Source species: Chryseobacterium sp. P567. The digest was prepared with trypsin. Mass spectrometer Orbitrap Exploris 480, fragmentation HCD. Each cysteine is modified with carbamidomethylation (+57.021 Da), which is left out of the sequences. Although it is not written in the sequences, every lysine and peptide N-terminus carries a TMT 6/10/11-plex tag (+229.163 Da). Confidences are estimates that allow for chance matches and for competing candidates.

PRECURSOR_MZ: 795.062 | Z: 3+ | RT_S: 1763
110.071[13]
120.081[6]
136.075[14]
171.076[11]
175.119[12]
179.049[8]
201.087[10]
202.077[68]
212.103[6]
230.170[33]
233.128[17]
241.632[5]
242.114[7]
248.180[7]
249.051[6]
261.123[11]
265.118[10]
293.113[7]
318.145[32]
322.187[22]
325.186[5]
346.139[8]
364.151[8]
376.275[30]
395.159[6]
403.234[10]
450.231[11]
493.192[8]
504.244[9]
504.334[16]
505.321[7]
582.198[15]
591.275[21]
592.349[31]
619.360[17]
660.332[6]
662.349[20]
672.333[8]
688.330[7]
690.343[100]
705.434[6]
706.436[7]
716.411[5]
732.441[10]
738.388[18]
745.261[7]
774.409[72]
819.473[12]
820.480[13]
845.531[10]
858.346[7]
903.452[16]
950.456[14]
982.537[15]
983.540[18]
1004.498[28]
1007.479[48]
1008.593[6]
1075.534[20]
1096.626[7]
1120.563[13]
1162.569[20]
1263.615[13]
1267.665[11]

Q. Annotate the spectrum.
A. 690.343: b4+, 774.409: y7+, 1007.479: b7+, 230.170: cleaved tag, 318.145: internal-PYG, 1004.498: y9+, 591.275: b3+, 1075.534: y10+, 1162.569: y11+, 662.349: a4+, 233.128: internal-PY-CO, 903.452: y8+, 136.075: imm. Y, 950.456: b6+, 1120.563: b8+, 1263.615: y12+, 175.119: y1+, 450.231: y4+, 261.123: internal-PY, 504.244: b2+, 672.333: b4-H2O+, 660.332: y6-NH3+, 212.103: internal-PN, 325.186: internal-PNI

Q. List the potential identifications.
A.
- NCSVPYGITSATEPNISSTR (confidence 99%)

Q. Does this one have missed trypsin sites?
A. No missed sites.

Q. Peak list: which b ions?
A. b2, b3, b4, b6, b7 and b8.

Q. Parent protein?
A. Linear amide C-N hydrolase (EG352_09900, A0A5R9PIZ6, Chryseobacterium indologenes), residues 261 to 280 (shared; other genes: 1).

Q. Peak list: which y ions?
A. y1, y4, y7, y8, y9, y10, y11 and y12.